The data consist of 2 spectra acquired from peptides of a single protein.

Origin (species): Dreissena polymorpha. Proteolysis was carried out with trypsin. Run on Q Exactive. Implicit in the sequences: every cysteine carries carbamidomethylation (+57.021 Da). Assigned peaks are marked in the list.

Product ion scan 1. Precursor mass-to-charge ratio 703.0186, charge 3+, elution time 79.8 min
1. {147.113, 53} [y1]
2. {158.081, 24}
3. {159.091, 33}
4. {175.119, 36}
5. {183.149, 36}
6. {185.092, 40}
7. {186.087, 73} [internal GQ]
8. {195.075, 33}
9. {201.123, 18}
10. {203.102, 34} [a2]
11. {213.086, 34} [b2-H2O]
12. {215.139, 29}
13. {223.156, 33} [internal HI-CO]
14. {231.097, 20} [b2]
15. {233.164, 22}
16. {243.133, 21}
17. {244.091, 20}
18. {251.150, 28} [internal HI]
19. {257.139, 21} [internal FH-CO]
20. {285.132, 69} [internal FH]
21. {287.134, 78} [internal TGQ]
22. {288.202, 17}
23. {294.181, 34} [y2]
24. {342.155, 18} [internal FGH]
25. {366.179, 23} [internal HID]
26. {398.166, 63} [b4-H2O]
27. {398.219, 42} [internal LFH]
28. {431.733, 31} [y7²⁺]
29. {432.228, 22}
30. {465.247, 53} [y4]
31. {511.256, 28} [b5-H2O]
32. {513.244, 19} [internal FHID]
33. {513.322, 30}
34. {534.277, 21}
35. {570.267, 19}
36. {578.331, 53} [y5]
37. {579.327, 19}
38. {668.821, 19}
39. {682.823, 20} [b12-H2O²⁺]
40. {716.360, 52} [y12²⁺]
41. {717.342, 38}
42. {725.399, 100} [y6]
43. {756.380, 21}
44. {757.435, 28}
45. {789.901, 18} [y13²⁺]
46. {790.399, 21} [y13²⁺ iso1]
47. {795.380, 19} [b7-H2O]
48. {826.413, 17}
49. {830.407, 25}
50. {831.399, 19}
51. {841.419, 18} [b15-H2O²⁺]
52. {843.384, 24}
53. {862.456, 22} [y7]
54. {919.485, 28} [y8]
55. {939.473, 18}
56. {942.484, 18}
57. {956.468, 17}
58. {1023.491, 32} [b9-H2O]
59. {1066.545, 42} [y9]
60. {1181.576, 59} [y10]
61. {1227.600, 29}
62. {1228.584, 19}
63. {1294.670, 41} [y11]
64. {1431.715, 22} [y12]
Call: ETGQLFHIDFGHFLGNFK - 0.99

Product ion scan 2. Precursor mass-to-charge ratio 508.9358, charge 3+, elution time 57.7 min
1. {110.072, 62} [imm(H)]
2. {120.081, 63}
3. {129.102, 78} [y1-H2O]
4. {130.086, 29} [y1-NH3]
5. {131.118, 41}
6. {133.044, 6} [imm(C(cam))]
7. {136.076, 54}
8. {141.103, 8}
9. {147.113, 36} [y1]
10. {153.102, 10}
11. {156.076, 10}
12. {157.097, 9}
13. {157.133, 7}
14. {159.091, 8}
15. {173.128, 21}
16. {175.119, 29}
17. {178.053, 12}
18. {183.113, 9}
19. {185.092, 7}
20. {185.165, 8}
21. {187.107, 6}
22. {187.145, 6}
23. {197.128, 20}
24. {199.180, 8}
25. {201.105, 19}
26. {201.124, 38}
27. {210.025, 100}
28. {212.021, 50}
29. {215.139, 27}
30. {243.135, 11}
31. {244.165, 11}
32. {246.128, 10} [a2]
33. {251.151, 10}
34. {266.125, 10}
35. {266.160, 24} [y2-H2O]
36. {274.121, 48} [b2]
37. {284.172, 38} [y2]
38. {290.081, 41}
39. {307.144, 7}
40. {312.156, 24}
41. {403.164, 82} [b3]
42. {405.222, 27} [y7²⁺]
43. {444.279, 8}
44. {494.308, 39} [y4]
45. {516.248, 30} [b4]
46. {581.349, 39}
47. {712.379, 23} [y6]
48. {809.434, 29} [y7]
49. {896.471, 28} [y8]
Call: LCELISPMSPLHK - 0.99

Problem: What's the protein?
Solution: Phosphatidylinositol 3-kinase (DPMN_058202, A0A9D4HFU8).

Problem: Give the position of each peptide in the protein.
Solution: LCELISPMSPLHK (227-239), ETGQLFHIDFGHFLGNFK (396-413).

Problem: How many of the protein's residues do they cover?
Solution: In residues: 31 of 533, or 6%.